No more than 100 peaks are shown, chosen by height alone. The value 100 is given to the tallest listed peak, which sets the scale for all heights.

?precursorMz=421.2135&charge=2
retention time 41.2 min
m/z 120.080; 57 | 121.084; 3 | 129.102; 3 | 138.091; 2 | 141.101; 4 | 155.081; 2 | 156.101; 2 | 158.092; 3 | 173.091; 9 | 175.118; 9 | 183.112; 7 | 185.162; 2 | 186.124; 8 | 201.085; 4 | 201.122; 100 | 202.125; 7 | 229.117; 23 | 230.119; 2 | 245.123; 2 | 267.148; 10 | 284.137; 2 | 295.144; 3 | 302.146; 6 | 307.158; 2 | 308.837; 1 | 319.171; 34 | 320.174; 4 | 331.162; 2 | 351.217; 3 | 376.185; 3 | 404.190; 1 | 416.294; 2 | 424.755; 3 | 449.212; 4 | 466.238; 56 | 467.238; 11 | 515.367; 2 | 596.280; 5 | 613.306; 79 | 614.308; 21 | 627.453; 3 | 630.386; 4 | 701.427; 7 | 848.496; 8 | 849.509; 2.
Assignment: DLFFGSR
Match confidence: very likely, 95%
Formula: C39H56N10O11; Calculated monoisotopic mass: 840.4130 Da; Error: -0.7 ppm; Observed mass: 840.412 Da; Order not fixed by the main ion series: D1-L2, G5-S6
Peak assignments: imm F = 120.08; imm F 13C = 121.08; y1-NH3 = 158.09; y1 = 175.12; a2 = 201.12; a2 13C = 202.13; b2 = 229.12; b2 13C = 230.12; y2-NH3 = 245.12; int FF-CO = 267.15; int FF = 295.14; y3-NH3 = 302.15; y5++ = 307.16; y3 = 319.17; y3 13C = 320.17; b3 = 376.19; y4-NH3 = 449.21; y4 = 466.24; y4 13C = 467.24; y5-NH3 = 596.28; y5 = 613.31; y5 13C = 614.31

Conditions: The sample was taken from Caenorhabditis elegans. Sample details: material: embryos; treatment: heat stress (26 °C); extract: GFP-Trap immunoprecipitation. Digestion was done with trypsin. Run on Orbitrap Exploris 480, fragmented with HCD.